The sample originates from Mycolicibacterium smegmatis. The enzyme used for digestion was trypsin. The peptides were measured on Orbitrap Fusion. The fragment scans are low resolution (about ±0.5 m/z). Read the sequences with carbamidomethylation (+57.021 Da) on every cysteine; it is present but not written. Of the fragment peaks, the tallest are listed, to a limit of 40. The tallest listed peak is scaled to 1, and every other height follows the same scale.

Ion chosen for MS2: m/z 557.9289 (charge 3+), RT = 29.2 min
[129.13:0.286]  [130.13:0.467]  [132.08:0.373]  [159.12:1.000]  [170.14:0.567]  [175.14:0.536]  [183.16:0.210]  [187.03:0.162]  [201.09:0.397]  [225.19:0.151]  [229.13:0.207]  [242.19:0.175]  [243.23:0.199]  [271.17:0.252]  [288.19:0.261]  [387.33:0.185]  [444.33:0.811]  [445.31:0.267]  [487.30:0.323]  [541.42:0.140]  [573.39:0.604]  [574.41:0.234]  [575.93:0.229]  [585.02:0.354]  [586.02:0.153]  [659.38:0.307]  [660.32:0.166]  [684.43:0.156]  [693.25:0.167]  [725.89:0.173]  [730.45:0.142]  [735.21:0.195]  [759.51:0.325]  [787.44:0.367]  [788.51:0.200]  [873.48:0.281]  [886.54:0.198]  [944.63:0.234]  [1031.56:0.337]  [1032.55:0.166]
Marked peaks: 175.14: y_1 +R | 387.33: y_3 +VL | 444.33: y_4 +G | 573.39: y_5 +E | 759.51: y_7 +GE | 873.48: y_8 +N | 944.63: y_9 +A | 1031.56: y_10 +S | 585.02: y_11^2 +H | 575.93: y_11-H2O^2 | 541.42: b_10-H2O^2 | 271.17: y_2-NH3 or b_2-NH3 | 288.19: b_2 or y_2 | 693.25: y_13^2 or b_13^2 | 159.12: immonium W | 445.31: y_4 isotope | 574.41: y_5 isotope | 1032.55: y_10 isotope
Best candidate: WTSEHSANGEEGVLR 0.99
Calculated monoisotopic mass: 1670.7649 Da; Precursor mass error: +0.0 ppm; Matched intensity: 53%; Bond coverage: 9 of 14; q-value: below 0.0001; From protein: Aminotransferase class IV (dat, I7GEU9); Residues: 79-93; Taxon: Mycolicibacterium smegmatis